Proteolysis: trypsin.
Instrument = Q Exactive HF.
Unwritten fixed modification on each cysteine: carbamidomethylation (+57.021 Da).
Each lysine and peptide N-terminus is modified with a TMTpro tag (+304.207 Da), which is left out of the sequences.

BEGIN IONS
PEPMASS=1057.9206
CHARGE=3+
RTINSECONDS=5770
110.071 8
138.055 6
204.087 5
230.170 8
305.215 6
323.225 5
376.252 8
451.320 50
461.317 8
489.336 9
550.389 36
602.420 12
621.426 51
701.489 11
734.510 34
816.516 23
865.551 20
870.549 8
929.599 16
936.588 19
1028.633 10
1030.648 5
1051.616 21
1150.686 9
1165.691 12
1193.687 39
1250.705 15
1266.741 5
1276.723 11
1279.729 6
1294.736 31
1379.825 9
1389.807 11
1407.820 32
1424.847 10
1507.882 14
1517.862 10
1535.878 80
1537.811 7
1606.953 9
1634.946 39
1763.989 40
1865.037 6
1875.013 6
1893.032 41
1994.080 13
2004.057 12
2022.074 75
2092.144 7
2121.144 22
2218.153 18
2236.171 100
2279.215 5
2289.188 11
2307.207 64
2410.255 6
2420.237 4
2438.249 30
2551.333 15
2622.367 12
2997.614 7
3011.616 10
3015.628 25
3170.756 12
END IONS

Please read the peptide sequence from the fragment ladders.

With a charge of 3+, the precursor at m/z 1057.9206 amounts to 3170.740 Da as a neutral molecule.

y series, C-terminal end first, starting from the mass of water plus a proton (19.018):
y1 451.320: +432.302 = K(+304.21)
y2 550.389: +99.069 = V
y3 621.426: +71.037 = A
y4 734.510: +113.084 = L/I
y5 865.551: +131.041 = M
y6 936.588: +71.037 = A
y7 1051.616: +115.028 = D
y8 1150.686: +99.070 = V
y9 1279.729: +129.043 = E
y11 1537.811: +258.082 = possibly E + E
The last y ion falls 1633.94 short of MH+, which corresponds to an open gap

Beginning at a proton (1.007), read the b ions from the N-terminus:
b1 461.317: +460.310 = R with the terminal +304.21
b(n) 870.549: +409.232 = an open gap
b(n) 1193.687: +323.138 = maybe H + W; order not shown
b(n) 1294.736: +101.049 = T
b(n) 1407.820: +113.084 = L/I
b(n) 1535.878: +128.058 = Q
b(n) 1634.946: +99.068 = V
b(n) 1763.989: +129.043 = E
b(n) 1893.032: +129.043 = E
b(n) 2022.074: +129.042 = E
b(n) 2121.144: +99.070 = V
b(n) 2236.171: +115.027 = D
b(n) 2307.207: +71.036 = A
b(n) 2438.249: +131.042 = M
b(n) 2551.333: +113.084 = L/I
b(n) 2622.367: +71.034 = A
Whole peptide (MH+, less water) minus the last b ion: 531.37 = maybe K(+304.21) + V; order not shown

Together the steps give R<gap 409.232><gap 323.138>TLQVEEEVDAMLAVK, with each open stretch written as its mass. Read L as L or I.

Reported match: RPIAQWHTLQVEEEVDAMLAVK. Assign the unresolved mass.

PIAQ accounts for the 409.232 gap (calc. 409.233).
WH accounts for the 323.138 gap (calc. 323.138).
Peptide mass: 3170.741 Da (calculated).

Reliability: 0.99
Explained peaks: 2236.171 is b16 | 1535.878 is b10 | 2022.074 is b14 | 2307.207 is b17 | 621.426 is y3 | 451.320 is y1 | 1893.032 is b13 | 1763.989 is b12 | 1634.946 is b11 | 1193.687 is b7 | 550.389 is y2 | 734.510 is y4 | 1407.820 is b9 | 1294.736 is b8 | 2438.249 is b18 | 2121.144 is b15 | 1051.616 is y7 | 865.551 is y5 | 936.588 is y6 | 2218.153 is b16-H2O | 2551.333 is b19 | 1507.882 is a10 | 1994.080 is a14 | 2004.057 is b14-H2O | 1165.691 is a7 | 2622.367 is b20 | 2289.188 is b17-H2O | 1276.723 is b8-H2O | 1389.807 is b9-H2O | 1517.862 is b10-H2O | 1150.686 is y8 | 1379.825 is a9 | 1606.953 is a11 | 870.549 is b5 | 461.317 is b1 | 110.071 is imm. H | 1537.811 is y11 | 2410.255 is a18 | 1865.037 is a13 | 1279.729 is y9 | 305.215 is tag ion | 1875.013 is b13-H2O | 1266.741 is a8 | 2279.215 is a17 | 2420.237 is b18-H2O